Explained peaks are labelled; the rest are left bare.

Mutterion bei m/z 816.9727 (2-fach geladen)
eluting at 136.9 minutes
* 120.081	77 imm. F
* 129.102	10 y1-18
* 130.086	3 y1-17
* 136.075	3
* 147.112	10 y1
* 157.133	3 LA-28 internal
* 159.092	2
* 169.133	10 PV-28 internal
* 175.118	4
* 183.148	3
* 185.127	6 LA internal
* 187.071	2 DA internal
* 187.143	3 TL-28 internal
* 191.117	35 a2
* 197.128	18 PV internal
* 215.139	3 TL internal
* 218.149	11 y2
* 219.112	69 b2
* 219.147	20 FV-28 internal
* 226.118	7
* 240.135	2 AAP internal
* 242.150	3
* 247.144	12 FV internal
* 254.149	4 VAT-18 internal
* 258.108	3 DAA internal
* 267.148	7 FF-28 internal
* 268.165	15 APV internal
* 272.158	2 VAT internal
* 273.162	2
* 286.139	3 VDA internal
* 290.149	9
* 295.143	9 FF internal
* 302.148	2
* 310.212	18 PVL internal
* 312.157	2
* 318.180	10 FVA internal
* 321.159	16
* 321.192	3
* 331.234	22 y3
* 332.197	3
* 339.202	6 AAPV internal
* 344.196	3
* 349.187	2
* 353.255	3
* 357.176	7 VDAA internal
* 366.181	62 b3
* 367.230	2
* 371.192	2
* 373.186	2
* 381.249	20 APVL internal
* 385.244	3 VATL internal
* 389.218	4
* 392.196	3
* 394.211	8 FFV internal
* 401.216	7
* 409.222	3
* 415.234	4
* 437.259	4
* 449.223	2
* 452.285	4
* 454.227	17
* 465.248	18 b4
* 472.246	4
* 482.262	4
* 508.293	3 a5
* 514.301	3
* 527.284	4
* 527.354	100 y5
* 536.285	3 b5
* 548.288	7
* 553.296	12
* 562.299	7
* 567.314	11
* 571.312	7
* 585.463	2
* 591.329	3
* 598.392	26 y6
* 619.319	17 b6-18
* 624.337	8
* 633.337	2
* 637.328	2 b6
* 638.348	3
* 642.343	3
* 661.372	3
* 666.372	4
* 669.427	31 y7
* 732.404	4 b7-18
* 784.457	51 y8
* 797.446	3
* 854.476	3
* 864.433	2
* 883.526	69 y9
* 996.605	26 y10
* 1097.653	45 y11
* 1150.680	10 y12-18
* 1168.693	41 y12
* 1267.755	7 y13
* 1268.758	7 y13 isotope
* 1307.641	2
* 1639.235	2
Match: AFFVATLVDAAPVLAK
Confidence: 0.99
Mods: none | Chemical formula: C79H125N17O20 | Calculated mass: 1631.9287 Da | Precursor error: +1.3 ppm | Backbone bonds with an ion: 13 of 15 | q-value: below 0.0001 | Stretches of unproven order: A1-F2, P12-V13

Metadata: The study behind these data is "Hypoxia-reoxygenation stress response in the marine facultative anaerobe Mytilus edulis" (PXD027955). The sample comes from Mytilus edulis. The sample: material: digestive gland mitochondria; extract: phosphoprotein enrichment; treatment: hypoxia-reoxygenation (10 min anoxia, 15 min reoxygenation). Cleaved with trypsin. Spectra from Q Exactive.